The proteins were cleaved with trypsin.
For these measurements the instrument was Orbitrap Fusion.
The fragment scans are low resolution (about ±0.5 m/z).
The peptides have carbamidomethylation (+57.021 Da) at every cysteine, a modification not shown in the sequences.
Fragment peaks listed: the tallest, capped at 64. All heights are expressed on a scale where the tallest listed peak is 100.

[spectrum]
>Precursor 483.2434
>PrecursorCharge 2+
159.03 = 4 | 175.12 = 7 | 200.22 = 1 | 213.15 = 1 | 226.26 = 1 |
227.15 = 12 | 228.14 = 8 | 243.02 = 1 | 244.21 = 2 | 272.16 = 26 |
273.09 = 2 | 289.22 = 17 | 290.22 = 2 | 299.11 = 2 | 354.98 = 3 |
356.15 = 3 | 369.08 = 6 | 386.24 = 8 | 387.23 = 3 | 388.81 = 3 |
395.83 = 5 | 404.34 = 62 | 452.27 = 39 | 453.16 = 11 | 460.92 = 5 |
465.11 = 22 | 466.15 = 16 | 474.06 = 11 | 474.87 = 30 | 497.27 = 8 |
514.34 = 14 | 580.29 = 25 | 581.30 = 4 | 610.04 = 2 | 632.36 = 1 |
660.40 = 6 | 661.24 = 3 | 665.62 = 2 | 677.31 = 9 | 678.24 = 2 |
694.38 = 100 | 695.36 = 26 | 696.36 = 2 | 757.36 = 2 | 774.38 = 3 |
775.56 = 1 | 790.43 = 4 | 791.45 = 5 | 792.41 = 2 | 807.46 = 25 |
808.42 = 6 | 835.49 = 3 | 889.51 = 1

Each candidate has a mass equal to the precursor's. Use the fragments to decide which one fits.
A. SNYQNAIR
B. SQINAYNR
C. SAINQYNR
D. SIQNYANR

Selected: C, SAINQYNR. The b and y ion matches total 3 for A, 6 for B, 13 for C and 4 for D.

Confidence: 99%
Peak annotations: 159.03 b2 | 175.12 y1 | 244.21 a3 | 272.16 b3 | 289.22 y2 | 386.24 b4 | 387.23 b4 M+1 | 404.34 y6(2+) | 452.27 y3 | 453.16 y3 M+1 | 474.06 precursor-H2O(2+) | 497.27 b5-NH3 | 514.34 b5 | 580.29 y4 | 581.30 y4 M+1 | 660.40 b6-NH3 | 661.24 b6-NH3 M+1 | 677.31 b6 or y5-NH3 | 694.38 y5 | 695.36 y5 M+1 | 774.38 b7-NH3 | 775.56 b7-NH3 M+1 | 790.43 y6-NH3 | 791.45 b7 | 792.41 b7 M+1 | 807.46 y6 | 808.42 y6 M+1